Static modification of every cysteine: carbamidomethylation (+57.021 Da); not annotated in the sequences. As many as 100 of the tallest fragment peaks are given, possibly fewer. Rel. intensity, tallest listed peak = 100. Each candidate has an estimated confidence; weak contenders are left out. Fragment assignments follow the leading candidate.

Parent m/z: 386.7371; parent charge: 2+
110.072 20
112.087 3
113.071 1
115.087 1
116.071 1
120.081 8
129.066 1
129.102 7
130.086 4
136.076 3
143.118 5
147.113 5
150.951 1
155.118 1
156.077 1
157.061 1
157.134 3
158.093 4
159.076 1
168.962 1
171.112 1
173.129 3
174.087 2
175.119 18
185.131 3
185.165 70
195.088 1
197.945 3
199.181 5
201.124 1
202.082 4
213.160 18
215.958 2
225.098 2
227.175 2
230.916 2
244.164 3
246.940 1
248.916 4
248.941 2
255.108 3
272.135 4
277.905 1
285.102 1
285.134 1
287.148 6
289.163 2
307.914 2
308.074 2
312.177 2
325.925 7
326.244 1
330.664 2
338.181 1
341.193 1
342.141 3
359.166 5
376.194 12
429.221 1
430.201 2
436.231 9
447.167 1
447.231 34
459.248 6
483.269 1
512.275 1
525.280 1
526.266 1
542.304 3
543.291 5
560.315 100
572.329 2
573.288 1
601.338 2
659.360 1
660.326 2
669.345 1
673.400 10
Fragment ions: 112.09 (imm(R-NH3)); 157.13 (internal LA-CO); 158.09 (y1-NH3); 159.08 (internal AS); 174.09 (internal SN-CO); 175.12 (y1); 185.13 (internal LA); 185.17 (a2); 199.18 (internal IL-CO); 202.08 (internal SN); 213.16 (b2); 227.18 (internal IL); 272.14 (y2-NH3); 289.16 (y2); 326.24 (b3); 359.17 (y3-NH3); 376.19 (y3); 429.22 (y4-H2O); 430.20 (y4-NH3); 447.23 (y4); 542.30 (y5-H2O); 543.29 (y5-NH3); 560.32 (y5); 673.40 (y6)
Possible sequences:
#1 VILASNR, 0.99
PTMs: none
Elemental formula: C33H61N11O10
Error: -0.8 ppm
Cleavages seen: 6 of 6
Observed mass: 771.460 Da

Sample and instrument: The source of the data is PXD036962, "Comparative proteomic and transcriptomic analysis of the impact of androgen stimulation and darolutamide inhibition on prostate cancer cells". Sample source (organism): Homo sapiens. Experimental condition: strain: VCaP; material: prostate cancer cell line. The proteins underwent trypsin digestion. MS/MS on Q Exactive Plus, fragmentation by HCD.